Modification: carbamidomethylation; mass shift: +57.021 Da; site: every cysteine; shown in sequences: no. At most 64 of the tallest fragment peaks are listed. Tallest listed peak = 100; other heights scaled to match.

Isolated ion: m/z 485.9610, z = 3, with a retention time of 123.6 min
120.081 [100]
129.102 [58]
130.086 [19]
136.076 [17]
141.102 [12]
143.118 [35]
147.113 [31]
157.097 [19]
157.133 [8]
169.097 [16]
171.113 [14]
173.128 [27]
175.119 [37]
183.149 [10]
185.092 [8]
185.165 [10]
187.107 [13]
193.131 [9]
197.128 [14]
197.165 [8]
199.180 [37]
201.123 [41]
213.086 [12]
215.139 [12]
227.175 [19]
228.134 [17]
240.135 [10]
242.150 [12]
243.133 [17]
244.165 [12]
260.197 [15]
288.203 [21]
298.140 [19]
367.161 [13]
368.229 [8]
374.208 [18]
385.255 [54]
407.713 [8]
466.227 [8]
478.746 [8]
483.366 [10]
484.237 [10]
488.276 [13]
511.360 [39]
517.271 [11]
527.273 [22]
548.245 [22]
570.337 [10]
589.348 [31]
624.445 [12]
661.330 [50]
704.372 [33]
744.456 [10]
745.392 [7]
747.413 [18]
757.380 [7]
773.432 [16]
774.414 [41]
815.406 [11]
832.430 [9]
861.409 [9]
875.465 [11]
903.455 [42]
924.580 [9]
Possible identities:
1. KVIGILQDGFPIR | almost certain
Mods: none; Precursor error: +0.2 ppm; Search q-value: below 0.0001; Protein match: Alpha-tocopherol transfer protein-like (TTPAL, Q9BTX7); Position in protein: 207-219
Annotation:
* 120.081 = F immonium
* 175.119 = y1
* 193.131 = y3^2+
* 288.203 = y2
* 368.229 = y3-NH3
* 385.255 = y3
* 407.713 = y7-H2O^2+
* 483.366 = a5
* 511.360 = b5
* 589.348 = y5
* 624.445 = b6
* 704.372 = y6
* 815.406 = y7-NH3
* 832.430 = y7

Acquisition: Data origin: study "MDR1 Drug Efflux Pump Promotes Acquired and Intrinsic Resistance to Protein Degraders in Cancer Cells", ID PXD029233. The sample under study is from Homo sapiens. Enzymatic digestion was performed using trypsin. Precursors were fragmented using HCD.